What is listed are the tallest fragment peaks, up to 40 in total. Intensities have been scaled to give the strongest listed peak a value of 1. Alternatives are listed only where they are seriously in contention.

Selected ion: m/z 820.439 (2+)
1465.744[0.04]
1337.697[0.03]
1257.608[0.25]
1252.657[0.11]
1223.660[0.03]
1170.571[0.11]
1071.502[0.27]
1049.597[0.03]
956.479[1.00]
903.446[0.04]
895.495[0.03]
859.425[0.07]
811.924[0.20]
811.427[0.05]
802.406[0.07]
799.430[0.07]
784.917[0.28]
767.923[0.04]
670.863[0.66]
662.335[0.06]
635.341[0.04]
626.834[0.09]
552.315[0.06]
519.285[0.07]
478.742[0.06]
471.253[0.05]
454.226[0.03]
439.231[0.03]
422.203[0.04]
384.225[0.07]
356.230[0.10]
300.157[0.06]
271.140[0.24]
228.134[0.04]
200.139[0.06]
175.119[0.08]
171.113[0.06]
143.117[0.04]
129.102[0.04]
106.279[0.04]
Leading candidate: AVEAPLRQLAC[+71.0371]NAGR, probability 0.70
Measured neutral mass: 1638.863 Da
Peaks accounted for:
a2 143.12
b2 171.11
y1 175.12
b3 300.16
y11-NH3 2+ 626.83
y11 2+ 635.34
y12 2+ 670.86
y14 2+ 784.92
p-H2O 2+ 811.43
p-NH3 2+ 811.92
y8 903.45
b10 1049.60
b11 1223.66
y11-NH3 1252.66
b12 1337.70
b14 1465.74

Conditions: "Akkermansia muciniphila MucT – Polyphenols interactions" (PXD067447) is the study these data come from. Sample source (organism): Akkermansia muciniphila ATCC BAA-835. Proteins were proteolysed with trypsin. The instrument in this experiment was Orbitrap Exploris 480; ions were fragmented by HCD.